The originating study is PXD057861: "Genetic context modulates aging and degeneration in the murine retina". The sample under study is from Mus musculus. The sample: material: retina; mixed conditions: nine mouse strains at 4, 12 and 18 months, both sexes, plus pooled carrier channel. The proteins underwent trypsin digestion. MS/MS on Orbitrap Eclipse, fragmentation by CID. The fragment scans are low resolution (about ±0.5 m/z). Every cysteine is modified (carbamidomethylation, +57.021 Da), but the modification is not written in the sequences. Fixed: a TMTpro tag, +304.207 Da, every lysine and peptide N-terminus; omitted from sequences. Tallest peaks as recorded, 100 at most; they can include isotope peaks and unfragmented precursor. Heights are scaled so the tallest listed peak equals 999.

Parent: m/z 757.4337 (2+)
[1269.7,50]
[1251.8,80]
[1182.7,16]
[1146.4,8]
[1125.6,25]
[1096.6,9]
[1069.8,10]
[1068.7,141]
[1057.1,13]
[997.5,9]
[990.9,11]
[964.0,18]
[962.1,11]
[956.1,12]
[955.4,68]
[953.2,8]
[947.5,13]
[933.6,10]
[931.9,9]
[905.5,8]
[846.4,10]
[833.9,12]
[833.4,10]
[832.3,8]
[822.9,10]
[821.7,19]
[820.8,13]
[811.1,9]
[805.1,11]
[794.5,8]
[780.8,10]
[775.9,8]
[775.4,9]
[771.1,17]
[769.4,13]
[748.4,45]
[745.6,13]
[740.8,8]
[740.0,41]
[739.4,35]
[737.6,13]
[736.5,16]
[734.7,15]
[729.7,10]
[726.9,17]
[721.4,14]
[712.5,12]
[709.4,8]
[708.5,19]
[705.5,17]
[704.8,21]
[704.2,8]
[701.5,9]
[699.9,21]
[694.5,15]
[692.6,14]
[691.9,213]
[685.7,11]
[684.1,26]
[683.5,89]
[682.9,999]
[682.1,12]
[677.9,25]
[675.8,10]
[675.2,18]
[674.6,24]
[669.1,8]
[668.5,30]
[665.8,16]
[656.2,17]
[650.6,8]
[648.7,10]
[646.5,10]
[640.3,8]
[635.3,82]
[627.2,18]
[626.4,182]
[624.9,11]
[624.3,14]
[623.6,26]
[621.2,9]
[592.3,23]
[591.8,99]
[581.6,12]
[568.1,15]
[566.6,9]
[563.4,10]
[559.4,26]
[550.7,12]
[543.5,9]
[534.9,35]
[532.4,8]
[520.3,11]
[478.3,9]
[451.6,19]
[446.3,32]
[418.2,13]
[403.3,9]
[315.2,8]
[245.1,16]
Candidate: LYSTWIGGSIL [fairly confident]
Modifications: only the fixed ones
Chemical formula: C66[13C]7H113N13[15N]2O19
Cleavages seen: 5 of 10
Neutral mass: 1512.853 Da
Peptide ends: one end was not made by the enzyme
Stretches of unproven order: L1-S3, T4-W5, G8-S9
What each peak is: y5 = 446.3 | y6 = 559.4 | b3 = 668.5 | p-H2O^2 = 748.4 | b5 = 955.4 | b6 = 1068.7 | b6 13C = 1069.8 | b7 = 1125.6 | b9-H2O = 1251.8 | b9 = 1269.7